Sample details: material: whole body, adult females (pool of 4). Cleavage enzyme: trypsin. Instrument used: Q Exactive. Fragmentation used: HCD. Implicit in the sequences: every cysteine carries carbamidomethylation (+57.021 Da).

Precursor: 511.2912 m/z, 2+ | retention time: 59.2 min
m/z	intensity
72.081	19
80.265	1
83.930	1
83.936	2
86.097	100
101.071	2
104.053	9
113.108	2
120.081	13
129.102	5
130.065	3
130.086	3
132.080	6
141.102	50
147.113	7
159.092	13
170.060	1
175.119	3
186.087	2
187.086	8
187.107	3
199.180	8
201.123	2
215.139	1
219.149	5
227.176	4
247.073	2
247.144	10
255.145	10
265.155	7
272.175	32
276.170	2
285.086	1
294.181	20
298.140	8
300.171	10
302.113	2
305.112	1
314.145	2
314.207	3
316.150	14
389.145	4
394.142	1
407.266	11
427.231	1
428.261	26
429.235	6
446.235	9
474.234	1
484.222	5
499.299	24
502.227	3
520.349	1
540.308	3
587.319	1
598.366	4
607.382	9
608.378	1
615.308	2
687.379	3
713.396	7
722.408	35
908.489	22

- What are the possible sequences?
  IWDSIIFK (prob. 99%)

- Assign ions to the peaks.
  [(86.097, "imm L/I"), (120.081, "imm F"), (129.102, "y1-18"), (130.086, "y1-17"), (147.113, "y1"), (159.092, "imm W"), (201.123, "int. SI"), (272.175, "a2"), (276.170, "y2-18"), (294.181, "y2"), (298.140, "int. DSI-18"), (300.171, "b2"), (302.113, "int. WD"), (314.207, "int. SII"), (316.150, "int. DSI"), (389.145, "int. WDS"), (407.266, "y3"), (429.235, "int. DSII"), (446.235, "y7-17^2+"), (474.234, "a4"), (484.222, "b4-18"), (502.227, "b4"), (520.349, "y4"), (587.319, "a5"), (607.382, "y5"), (615.308, "b5"), (722.408, "y6"), (908.489, "y7")]
Looks chimeric with: LIGQQFMDVAGVPR [z=3] - y1 175.119, b2 227.176, y4 428.261, y5 499.299, y6 598.366, b6 687.379, y7 713.396